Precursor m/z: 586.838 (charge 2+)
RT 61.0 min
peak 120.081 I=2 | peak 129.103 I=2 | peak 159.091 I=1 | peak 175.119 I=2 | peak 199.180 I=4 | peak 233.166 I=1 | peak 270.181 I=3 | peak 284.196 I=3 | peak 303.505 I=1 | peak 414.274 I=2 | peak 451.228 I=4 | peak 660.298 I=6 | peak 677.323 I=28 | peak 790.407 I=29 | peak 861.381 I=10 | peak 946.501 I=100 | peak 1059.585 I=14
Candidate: ILGVLPEFER, probability 0.99
Calculated monoisotopic mass: 1171.6601 Da
Intensity explained: 92%
From protein: NTF2 domain-containing protein (CHLRE_02g092400v5, A0A2K3E1D1)
Taxon: Chlamydomonas reinhardtii
Measured neutral mass: 1171.661 Da
Order not fixed by the main ion series: P6-E7, F8-E9
Peaks accounted for: 175.119 = y1; 451.228 = y3; 677.323 = y5; 790.407 = y6; 946.501 = y8; 1059.585 = y9; 284.196 = b3; 660.298 = y5-NH3; 199.180 = a2; 270.181 = internal LGV; 120.081 = imm. F

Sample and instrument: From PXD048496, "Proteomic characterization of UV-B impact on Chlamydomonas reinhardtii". The sample analysed here came from Chlamydomonas reinhardtii. The protease used was trypsin. The measurements were made on Q Exactive HF.